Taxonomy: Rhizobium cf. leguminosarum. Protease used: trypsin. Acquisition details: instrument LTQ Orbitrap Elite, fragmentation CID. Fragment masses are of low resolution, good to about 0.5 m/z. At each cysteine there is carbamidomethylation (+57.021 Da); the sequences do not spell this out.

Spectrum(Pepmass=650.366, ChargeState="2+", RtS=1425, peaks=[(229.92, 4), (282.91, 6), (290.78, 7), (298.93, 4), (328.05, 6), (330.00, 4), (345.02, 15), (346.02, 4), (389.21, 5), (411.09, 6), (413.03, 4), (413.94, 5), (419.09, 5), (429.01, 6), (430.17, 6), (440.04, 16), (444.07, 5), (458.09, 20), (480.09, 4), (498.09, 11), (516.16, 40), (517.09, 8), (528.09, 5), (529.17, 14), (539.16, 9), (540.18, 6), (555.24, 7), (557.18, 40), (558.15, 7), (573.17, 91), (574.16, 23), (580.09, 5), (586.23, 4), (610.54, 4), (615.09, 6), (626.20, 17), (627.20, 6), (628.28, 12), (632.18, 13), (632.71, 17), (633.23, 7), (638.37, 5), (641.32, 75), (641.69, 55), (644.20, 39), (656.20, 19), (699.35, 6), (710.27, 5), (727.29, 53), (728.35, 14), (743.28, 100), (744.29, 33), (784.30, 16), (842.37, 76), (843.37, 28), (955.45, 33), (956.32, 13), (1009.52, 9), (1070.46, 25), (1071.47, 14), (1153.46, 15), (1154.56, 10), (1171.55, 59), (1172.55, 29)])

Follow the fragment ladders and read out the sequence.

Given a precursor m/z of 650.366 and a charge of 2+, the neutral mass equals 1298.717 Da.

y series | from C-terminus | start H2O + H+ (19.018):
y 419.09: +400.07 = residues not identified by this step
y 516.16: +97.07 = P
y 573.17: +57.01 = G
y 644.20: +71.03 = A
y 743.28: +99.08 = V
y 842.37: +99.09 = V
y 955.45: +113.08 = L/I
y 1070.46: +115.01 = D
y 1171.55: +101.09 = T
Taking the last y ion from MH+ leaves 128.17 = K/Q

For the b series, read from the N-terminus and start from a proton (1.007):
b2 229.92: +228.91 = perhaps D + N, or K/Q + T (order unknown)
b3 345.02: +115.10 = D
b4 458.09: +113.07 = L/I
b5 557.18: +99.09 = V
b6 656.20: +99.02 = V
b7 727.29: +71.09 = A
b8 784.30: +57.01 = G
b 1009.52: +225.22 = perhaps K/Q + P (order unknown)
b 1153.46: +143.94 = perhaps G + S (order unknown)
End of the b ladder to MH+ - H2O: 128.25 = K/Q

Between the cleavages of b 1009.52 and y 419.09, by the precursor mass: 127.88 = perhaps K/Q, or A + G (order unknown)

Putting the steps together: (K/Q)TDLVVAGP{127.88}{143.94}(K/Q). This is not a full sequence. Read L as L or I.

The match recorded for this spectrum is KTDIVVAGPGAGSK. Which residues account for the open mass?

Gap 127.88 -> GA (128.059)
Gap 143.94 -> GS (144.053)
Its calculated mass is 1298.719 Da, and the precursor gives 1298.717.

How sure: near certain
Fragment matches: 229.92 is b2 | 328.05 is b3-17 | 345.02 is b3 | 419.09 is y5 | 440.04 is b4-18 | 458.09 is b4 | 498.09 is y6-18 | 516.16 is y6 | 517.09 is y6 13C | 529.17 is a5 | 539.16 is b5-18 | 555.24 is y7-18 | 557.18 is b5 | 558.15 is b5 13C | 573.17 is y7 | 574.16 is y7 13C | 586.23 is y13^2 | 626.20 is y8-18 | 628.28 is a6 | 638.37 is b6-18 | 641.32 is precursor-18^2 | 644.20 is y8 | 656.20 is b6 | 699.35 is a7 | 710.27 is b7-17 | 727.29 is b7 | 728.35 is b7 13C | 743.28 is y9 | 744.29 is y9 13C | 784.30 is b8 | 842.37 is y10 | 843.37 is y10 13C | 955.45 is y11 | 956.32 is y11 13C | 1009.52 is b11 | 1070.46 is y12 | 1071.47 is y12 13C | 1153.46 is b13 | 1154.56 is b13 13C | 1171.55 is y13 | 1172.55 is y13 13C